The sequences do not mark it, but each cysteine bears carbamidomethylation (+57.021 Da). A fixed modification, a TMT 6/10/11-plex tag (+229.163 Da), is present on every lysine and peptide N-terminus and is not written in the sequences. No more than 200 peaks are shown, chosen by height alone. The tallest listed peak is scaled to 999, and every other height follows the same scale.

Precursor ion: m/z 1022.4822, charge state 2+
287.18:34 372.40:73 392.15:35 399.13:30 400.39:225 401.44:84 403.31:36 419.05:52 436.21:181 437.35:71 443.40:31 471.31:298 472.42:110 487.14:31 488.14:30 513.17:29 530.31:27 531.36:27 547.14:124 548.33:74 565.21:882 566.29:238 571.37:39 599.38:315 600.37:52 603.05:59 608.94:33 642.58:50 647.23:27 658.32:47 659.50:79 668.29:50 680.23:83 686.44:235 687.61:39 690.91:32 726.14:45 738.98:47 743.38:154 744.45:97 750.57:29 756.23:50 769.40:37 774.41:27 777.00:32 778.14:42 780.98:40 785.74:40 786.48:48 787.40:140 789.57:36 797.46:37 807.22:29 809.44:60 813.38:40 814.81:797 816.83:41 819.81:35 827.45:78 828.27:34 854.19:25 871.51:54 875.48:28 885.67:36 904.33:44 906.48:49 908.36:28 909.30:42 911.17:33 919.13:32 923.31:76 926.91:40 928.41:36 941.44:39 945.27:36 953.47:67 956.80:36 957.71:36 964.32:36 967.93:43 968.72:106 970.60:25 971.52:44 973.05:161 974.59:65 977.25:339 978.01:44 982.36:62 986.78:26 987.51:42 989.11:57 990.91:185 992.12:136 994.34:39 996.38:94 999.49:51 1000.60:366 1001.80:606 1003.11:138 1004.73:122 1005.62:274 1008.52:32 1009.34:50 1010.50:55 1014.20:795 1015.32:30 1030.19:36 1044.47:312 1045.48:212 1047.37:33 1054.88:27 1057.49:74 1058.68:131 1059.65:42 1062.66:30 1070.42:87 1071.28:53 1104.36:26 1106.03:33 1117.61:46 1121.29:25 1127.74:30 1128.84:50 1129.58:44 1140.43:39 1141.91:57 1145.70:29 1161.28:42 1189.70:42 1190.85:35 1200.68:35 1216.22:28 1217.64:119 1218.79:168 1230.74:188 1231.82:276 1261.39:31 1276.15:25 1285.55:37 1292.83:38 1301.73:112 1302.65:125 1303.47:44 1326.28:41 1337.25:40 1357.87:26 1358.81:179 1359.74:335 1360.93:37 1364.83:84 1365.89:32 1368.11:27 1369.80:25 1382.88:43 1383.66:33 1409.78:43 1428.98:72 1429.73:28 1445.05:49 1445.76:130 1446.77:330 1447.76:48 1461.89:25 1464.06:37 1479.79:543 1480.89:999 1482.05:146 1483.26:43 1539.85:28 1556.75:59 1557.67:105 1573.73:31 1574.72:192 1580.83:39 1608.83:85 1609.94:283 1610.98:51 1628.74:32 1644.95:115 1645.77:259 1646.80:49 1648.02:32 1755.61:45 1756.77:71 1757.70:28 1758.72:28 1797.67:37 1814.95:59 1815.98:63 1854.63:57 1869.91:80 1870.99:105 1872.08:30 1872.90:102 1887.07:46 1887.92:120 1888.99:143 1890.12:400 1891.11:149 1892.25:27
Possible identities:
* GLAQSGAWGCFDEFNR	near certain
Modifications: only the fixed ones | Chemical formula: C87[13C]4H131N24[15N]O27S | Precursor mass error: +1.3 ppm | Share of listed intensity explained: 37% | Bonds covered: 14 of 15 | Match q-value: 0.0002 | Source protein: Dynein heavy chain 17 (PAPYR_7802, A0ABQ8UEL3) | Location: 2040-2055 | Neutral mass: 2042.950 Da
Annotation:
287.18: b1+
372.40: a2+
400.39: b2+
401.44: b2+ iso1
436.21: y3+
437.35: y3+ iso1
443.40: a3+
471.31: b3+
472.42: b3+ iso1
565.21: y4+
566.29: y4+ iso1
599.38: b4+
600.37: b4+ iso1
680.23: y5+
686.44: b5+
687.61: b5+ iso1
743.38: b6+
744.45: b6+ iso1
786.48: a7+
787.40: y13++
797.46: b7-NH3+
809.44: y6-H2O+
814.81: b7+
827.45: y6+
828.27: y6+ iso1
987.51: y7+
1000.60: b8+
1044.47: y8+
1045.48: y8+ iso1
1057.49: b9+
1200.68: b10-NH3+
1217.64: b10+
1230.74: y9+
1301.73: y10+
1358.81: y11+
1364.83: b11+
1365.89: b11+ iso1
1445.76: y12+
1479.79: b12+
1573.73: y13+
1608.83: b13+
1644.95: y14+
1869.91: b15+
1870.99: b15+ iso1

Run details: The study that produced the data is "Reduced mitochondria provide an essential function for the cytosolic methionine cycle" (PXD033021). Sample species: Paratrimastix pyriformis. Conditions of this sample: material: cells; tmt channels: differential centrifugation subcellular fractions (LOPIT). The protease here was trypsin. Precursors were fragmented using CID; instrument: Orbitrap Fusion. Fragment tolerance: 0.5 m/z.